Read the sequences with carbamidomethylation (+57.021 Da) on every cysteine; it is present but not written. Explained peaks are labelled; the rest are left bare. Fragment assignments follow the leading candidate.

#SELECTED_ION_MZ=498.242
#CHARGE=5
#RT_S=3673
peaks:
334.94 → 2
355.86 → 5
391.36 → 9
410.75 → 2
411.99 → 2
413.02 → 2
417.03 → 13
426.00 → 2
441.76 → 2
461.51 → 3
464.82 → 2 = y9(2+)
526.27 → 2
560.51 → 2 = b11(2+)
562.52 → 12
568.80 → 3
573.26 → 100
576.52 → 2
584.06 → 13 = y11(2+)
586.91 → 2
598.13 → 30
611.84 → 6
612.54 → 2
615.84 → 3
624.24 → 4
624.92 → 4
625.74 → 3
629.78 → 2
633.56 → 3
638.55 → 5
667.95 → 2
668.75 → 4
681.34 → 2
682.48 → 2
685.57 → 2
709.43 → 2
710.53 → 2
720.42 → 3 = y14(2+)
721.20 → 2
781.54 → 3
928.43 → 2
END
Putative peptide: VVGRLEAVSHASDTHCGYGDSAAK
Probability correct: 0.90
Mods: only the fixed ones | Chemical formula: C103H163N33O37S | Calculated monoisotopic mass: 2486.1608 Da | Bonds covered: 4 of 23 | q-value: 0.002 | Observed mass: 2486.174 Da

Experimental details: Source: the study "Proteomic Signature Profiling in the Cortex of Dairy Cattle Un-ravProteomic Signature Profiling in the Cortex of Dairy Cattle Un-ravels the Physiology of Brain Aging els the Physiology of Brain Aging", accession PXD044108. The sample was sourced from Bos taurus. Label-free shotgun proteomics of brain cortex from adult and aged dairy cattle to find proteins that change with aging. Five adult and five aged animals were compared, each run in technical duplicate. Experimental condition: material: brain cortex; health: healthy; treatment: adult (7-12 years). Protein cleavage by trypsin. MS/MS on LTQ Orbitrap, fragmentation by CID. Low-resolution MS/MS; allow 0.5 m/z on fragment masses.